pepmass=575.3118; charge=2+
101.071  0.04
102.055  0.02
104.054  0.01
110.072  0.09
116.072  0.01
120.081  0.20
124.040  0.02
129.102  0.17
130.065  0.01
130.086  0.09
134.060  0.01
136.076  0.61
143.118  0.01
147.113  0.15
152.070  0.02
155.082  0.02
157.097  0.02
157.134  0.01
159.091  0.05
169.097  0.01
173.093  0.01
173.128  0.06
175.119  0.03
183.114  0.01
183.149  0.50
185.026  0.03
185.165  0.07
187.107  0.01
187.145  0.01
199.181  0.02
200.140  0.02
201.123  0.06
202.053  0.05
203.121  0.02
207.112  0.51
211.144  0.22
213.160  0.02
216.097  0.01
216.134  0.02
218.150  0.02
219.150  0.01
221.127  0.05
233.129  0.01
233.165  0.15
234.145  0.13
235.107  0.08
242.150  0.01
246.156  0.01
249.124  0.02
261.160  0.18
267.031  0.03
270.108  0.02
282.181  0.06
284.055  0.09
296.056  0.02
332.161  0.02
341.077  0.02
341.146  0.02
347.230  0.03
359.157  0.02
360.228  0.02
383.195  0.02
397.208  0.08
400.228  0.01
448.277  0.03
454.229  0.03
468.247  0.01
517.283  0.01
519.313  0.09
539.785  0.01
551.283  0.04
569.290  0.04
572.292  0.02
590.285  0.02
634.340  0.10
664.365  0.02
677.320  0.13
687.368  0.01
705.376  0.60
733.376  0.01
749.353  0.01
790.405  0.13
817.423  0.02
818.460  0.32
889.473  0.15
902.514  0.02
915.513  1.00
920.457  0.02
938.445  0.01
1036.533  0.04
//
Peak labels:
y1-H2O 129.102
y1-NH3 130.086
immonium Y 136.076
y1 147.113
int AT-H2O 155.082
int AT 173.093
int LS-CO 173.128
int LS-H2O 183.114
int PL-CO 183.149
int LS 201.123
a2 207.112
int PL 211.144
y2-H2O 216.134
y2 234.145
b2 235.107
int PLA 282.181
b3 332.161
y3 347.230
int ADAT 359.157
int PLAD 397.208
y4 448.277
int PLADA 468.247
y5 519.313
y10²⁺ 539.785
int PLADAT 569.290
y6 634.340
y7-H2O 687.368
y7 705.376
y8 818.460
y9 915.513
Best match: AYPLADATLSK [high]
Modified residues: none
Error: +1.1 ppm
Bond coverage: 10 of 10
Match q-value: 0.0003
Measured neutral mass: 1148.609 Da

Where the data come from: Biological source: Danio rerio. Conditions of this sample: material: larval heads. enzyme=trypsin. For these measurements the instrument was Q Exactive. Fragment peaks have been charge-reduced to 1+ wherever their charge could be determined.